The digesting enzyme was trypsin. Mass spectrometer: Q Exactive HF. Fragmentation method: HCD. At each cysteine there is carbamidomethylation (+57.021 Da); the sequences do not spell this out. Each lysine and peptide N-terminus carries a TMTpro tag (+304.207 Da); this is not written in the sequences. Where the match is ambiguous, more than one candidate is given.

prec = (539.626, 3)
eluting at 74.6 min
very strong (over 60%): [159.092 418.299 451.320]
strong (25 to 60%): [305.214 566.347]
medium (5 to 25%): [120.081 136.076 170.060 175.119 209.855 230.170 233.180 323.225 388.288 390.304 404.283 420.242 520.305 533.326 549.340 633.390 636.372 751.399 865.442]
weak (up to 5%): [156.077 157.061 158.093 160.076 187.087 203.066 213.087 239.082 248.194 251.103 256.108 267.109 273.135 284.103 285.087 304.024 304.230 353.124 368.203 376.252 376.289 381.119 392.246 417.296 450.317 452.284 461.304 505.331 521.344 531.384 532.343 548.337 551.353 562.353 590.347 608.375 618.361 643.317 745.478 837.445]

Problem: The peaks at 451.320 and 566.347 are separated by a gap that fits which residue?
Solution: Observed 115.027, residue mass 115.027, matched to aspartate (D).

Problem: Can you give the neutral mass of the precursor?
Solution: Neutral mass = 3 × (m/z − 1.00728) = 1615.856 Da.

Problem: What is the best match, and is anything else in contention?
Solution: LMSDNWDK
Confidence in the match: 0.99

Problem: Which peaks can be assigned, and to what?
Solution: 159.092 (Imm-W), 203.066 (internal SD), 305.214 (cleaved tag), 368.203 (y_3-NH3²⁺), 390.304 (a_1), 418.299 (b_1), 451.320 (y_1), 521.344 (a_2), 548.337 (y_2-H2O), 549.340 (b_2), 566.347 (y_2), 608.375 (a_3), 618.361 (b_3-H2O), 636.372 (b_3), 751.399 (b_4), 837.445 (a_5), 865.442 (b_5)

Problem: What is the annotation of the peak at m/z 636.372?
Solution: The signal at m/z 636.372 is annotated b_3: the first 3 residues (LMS), charge 1+.

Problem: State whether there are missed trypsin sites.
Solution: Zero missed sites.

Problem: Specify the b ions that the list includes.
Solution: b1, b2, b3, b4 and b5.

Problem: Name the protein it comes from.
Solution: Sulfotransferase 1C1 (Sult1c1, P50237), residues 31 to 38; number of other genes with the same peptide: 1.